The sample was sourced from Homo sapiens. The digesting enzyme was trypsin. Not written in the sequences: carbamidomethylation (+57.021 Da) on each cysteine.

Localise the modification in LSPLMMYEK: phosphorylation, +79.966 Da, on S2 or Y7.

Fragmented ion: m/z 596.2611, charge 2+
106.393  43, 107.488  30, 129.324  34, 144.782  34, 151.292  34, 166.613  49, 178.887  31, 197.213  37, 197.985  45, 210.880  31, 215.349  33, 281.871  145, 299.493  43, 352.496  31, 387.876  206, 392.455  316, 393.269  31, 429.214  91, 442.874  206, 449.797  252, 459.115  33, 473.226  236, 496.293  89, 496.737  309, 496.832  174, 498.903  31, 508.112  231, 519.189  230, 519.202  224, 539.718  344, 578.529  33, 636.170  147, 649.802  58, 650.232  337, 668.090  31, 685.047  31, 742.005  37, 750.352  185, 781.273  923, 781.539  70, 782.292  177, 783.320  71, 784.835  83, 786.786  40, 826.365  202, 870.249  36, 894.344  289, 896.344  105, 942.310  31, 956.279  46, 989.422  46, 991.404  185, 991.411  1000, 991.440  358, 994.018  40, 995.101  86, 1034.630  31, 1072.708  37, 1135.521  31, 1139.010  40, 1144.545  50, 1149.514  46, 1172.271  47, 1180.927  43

The modified site is Y7, giving LSPLMMY[Phospho]EK. When tested against y(4) at 650.232, y(5) at 781.273 and y(6) at 894.344, the placement at Y7 holds and the placement at S2 does not.

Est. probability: 99%
Interpreted peaks: 473.226 [int PLMM] | 519.189 [y(3)] | 539.718 [y(8)(2+)] | 650.232 [y(4)] | 781.273 [y(5)] | 894.344 [y(6)] | 991.404 [y(7)]